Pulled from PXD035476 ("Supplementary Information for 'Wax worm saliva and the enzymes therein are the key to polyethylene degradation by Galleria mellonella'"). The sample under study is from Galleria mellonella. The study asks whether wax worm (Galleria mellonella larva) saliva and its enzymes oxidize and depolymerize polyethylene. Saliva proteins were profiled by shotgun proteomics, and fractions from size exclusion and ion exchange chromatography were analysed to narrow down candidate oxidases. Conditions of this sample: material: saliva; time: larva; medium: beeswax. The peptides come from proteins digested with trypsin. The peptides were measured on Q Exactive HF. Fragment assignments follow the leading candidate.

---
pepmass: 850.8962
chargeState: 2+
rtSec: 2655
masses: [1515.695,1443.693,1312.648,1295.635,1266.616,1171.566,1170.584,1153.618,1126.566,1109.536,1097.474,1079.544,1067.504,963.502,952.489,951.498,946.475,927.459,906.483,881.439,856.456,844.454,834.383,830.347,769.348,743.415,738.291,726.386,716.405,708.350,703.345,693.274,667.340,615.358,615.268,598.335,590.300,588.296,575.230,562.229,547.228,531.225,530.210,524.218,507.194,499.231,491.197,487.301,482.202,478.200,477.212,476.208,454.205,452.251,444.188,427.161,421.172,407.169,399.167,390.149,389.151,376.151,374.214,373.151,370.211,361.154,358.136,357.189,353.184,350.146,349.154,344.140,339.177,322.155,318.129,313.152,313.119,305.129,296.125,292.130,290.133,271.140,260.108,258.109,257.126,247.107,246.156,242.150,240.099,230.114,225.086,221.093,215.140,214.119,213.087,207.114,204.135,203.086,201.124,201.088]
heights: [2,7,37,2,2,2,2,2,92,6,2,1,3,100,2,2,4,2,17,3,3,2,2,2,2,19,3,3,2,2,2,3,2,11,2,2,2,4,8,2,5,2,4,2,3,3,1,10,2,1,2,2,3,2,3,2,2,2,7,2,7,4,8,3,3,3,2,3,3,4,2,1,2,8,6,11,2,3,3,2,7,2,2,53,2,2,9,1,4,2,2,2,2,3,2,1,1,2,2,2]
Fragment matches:
mz,ion
246.156,y2+ +AR
374.214,y3+ +Q
487.301,y4+ +L
615.358,y5+ +Q
743.415,y6+ +Q
906.483,y7+ +Y
963.502,y8+ +G
1126.566,y9+ +Y
1312.648,y10+ +W
1443.693,y11+ +M
258.109,b3+ +GEA
389.151,b4+ +M
575.230,b5+ +W
738.291,b6+ +Y
357.189,y3-NH3+
598.335,y5-NH3+
726.386,y6-NH3+
946.475,y8-NH3+
1109.536,y9-NH3+
1295.635,y10-NH3+
240.099,b3-H2O+
230.114,a3+
361.154,a4+
201.088,int EA
203.086,int AM
221.093,int YG
242.150,int QL
257.126,int QQ
290.133,int MW-CO
292.130,int YQ
318.129,int MW
349.154,int GYQ
370.211,int QQL
407.169,int WYG
477.212,int GYQQ
Top candidate: GEAMWYGYQQLQAR
Certainty: very strong, 99%
Modifications: none; Theoretical neutral mass: 1699.7777 Da; Precursor mass error: +0.1 ppm; Cleavages seen: 10 of 13